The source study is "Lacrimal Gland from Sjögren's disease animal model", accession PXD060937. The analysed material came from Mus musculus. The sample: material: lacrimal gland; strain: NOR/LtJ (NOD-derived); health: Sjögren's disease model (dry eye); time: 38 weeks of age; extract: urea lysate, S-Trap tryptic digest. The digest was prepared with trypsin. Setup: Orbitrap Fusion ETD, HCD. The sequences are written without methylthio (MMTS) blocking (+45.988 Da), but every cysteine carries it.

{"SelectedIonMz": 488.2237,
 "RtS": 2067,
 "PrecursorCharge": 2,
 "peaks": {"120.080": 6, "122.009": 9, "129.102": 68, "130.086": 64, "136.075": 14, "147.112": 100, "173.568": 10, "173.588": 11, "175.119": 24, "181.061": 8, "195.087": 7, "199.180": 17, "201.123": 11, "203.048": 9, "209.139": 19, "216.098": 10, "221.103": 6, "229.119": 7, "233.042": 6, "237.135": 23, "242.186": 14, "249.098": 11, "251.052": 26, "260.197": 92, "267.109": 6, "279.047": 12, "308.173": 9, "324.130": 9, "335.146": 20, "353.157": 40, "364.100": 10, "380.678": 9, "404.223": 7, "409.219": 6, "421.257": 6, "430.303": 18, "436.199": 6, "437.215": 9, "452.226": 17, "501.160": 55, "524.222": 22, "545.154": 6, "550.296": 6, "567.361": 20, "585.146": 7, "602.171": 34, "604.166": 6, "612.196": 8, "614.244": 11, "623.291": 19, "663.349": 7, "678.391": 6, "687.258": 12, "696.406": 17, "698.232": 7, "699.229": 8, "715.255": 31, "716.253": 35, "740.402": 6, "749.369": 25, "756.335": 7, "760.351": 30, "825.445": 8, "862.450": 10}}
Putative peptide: SQHVCDIK
Confidence in the match: firm
PTMs: only the fixed ones
Chemical formula: C39H66N12O13S2
Error: +1.5 ppm
Bonds covered: 5 of 7
Neutral mass: 974.433 Da
Cleavage: one end was not made by the enzyme
Identified fragments:
- y1-H2O, 129.102
- y1-NH3, 130.086
- y1, 147.112
- internal-DI-CO, 201.123
- internal-HV-CO, 209.139
- b2, 216.098
- internal-DI, 229.119
- internal-HV, 237.135
- y2-H2O, 242.186
- y2, 260.197
- b3-H2O, 335.146
- b3, 353.157
- internal-VCD, 364.100
- y6++, 380.678
- y7-NH3++, 436.199
- b4, 452.226
- internal-HVCD, 501.160
- y4, 524.222
- y5, 623.291
- b6-H2O, 698.232
- b6-NH3, 699.229
- b6, 716.253
- y6, 760.351